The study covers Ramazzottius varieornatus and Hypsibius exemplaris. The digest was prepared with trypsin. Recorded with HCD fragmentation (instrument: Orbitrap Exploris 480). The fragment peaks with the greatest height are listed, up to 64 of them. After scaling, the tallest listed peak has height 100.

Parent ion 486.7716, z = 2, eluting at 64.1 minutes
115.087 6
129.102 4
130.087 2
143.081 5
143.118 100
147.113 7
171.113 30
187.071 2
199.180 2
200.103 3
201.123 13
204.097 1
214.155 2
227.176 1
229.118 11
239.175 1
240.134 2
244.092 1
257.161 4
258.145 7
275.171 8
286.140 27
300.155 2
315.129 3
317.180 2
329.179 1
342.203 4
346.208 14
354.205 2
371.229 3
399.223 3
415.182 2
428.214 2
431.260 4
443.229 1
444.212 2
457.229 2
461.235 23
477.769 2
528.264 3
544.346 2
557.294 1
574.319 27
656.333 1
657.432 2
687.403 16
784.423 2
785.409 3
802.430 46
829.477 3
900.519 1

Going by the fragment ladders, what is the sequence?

For the precursor at m/z 486.7716 in charge state 2+, the neutral mass is 971.529 Da.

y series, C-terminal end first, starting from the mass of water plus a proton (19.018):
y1 147.113: +128.095 = K
y2 275.171: +128.058 = Q
y3 346.208: +71.037 = A
y4 461.235: +115.027 = D
y5 574.319: +113.084 = L/I
y6 687.403: +113.084 = L/I
y7 802.430: +115.027 = D
Spacing between the final y ion and MH+: 170.11 = possibly A + V, or G + L/I

The b-ion series, read from the N-terminus, with a start of 1.007 (one proton):
b2 171.113: +170.106 = possibly A + V, or G + L/I
b3 286.140: +115.027 = D
b4 399.223: +113.083 = L/I

Partial sequence: (170.106 Da)DLLDAQK. Any L could be I.

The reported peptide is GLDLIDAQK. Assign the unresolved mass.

170.106 = GL (calculated 170.106)
Peptide mass: 971.529 Da (calculated).

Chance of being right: 99%
Fragment annotation:
y1-H2O 129.102
y1-NH3 130.087
a2 143.118
y1 147.113
b2 171.113
DA internal 187.071
LI-CO internal 199.180
AQ internal 200.103
LD-CO internal 201.123
LI internal 227.176
LD internal 229.118
y2-H2O 257.161
a3 258.145
y2 275.171
b3 286.140
IDA internal 300.155
DAQ internal 315.129
y3-NH3 329.179
LDL internal 342.203
y3 346.208
a4 371.229
b4 399.223
IDAQ internal 428.214
y4-H2O 443.229
y4-NH3 444.212
DLID internal 457.229
y4 461.235
precursor-H2O^2 477.769
y5-NH3 557.294
y5 574.319
y6 687.403
y7-H2O 784.423
y7-NH3 785.409
y7 802.430